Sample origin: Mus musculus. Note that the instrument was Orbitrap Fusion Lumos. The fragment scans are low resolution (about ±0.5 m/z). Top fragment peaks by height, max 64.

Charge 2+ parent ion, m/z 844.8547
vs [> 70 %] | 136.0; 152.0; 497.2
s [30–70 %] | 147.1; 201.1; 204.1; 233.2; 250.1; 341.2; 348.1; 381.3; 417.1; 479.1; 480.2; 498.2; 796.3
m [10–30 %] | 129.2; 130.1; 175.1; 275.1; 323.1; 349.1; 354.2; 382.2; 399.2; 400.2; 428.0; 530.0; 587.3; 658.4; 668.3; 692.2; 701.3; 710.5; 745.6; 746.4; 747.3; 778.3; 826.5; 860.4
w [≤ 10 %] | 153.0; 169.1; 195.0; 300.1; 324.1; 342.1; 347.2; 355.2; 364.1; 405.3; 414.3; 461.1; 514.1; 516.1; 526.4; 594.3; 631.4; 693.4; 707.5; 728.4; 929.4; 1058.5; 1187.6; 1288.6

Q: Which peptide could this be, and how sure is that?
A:
  RETTVASDS[+79.9663]EEEAGK | fairly confident, 95%

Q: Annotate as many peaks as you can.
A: a1 or y1-H2O = 129.2 | y1 = 147.1 | y2 = 204.1 | y3 = 275.1 | b7-H2O^2+ = 364.1 | b9^2+ = 514.1 | b10-H3PO4^2+ = 530.0 | b5 = 587.3 | b11-H3PO4^2+ = 594.3 | b6 = 658.4 | y13-H2O^2+ = 693.4 | b7-NH3 = 728.4 | b7 = 745.6 | p-H3PO4^2+ = 796.3 | b8 = 860.4 | b9-H3PO4 = 929.4 | b10-H3PO4 = 1058.5 | b11-H3PO4 = 1187.6

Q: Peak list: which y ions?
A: y1, y2 and y3.

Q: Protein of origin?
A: Protein IWS1 homolog (Iws1, Q8C1D8), residues 378 to 392.

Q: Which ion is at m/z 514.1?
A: m/z 514.1 corresponds to b9^2+, i.e. the first 9 residues (RETTVASDS), charge 2+.